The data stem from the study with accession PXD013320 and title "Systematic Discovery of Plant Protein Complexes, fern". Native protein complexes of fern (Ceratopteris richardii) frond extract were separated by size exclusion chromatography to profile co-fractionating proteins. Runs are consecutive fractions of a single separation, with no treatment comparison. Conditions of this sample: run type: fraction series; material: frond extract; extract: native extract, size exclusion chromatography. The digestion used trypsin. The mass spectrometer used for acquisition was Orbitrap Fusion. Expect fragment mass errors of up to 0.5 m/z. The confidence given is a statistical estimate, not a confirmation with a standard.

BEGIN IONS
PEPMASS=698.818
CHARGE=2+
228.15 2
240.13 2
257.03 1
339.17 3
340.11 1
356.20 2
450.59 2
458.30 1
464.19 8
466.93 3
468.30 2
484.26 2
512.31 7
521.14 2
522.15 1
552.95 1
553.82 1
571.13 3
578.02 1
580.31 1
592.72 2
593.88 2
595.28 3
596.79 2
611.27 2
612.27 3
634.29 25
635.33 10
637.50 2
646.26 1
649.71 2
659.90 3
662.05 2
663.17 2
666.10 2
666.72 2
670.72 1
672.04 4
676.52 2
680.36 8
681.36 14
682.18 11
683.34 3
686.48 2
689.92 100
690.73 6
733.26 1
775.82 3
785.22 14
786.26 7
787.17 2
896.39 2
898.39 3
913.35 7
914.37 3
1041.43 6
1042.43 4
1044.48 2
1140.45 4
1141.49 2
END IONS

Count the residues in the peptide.
It contains 11 residues.

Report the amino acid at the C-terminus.
R (arginine).

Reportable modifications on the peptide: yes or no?
Yes: carbamidomethylation on C9.

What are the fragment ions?
y3 +C[+57.0215]ER 464.19 | y6 +SSF 785.22 | y7 +Q 913.35 | y8 +Q 1041.43 | y8²⁺ 521.14 | y9 +V 1140.45 | b5 612.27 | y5-H2O 680.36 | y8-H2O²⁺ 512.31 | b3-NH3 339.17 | b5-NH3 595.28 | b6-H2O 681.36 | precursor-H2O²⁺ 689.92 | y7 M+1 914.37 | y8 M+1 1042.43 | y9 M+1 1141.49

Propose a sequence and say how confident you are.
QQVQQSSFC[+57.0215]ER - 0.99

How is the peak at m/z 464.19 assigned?
m/z 464.19 is labelled y3, which refers to the last 3 residues (CER), charge 1+.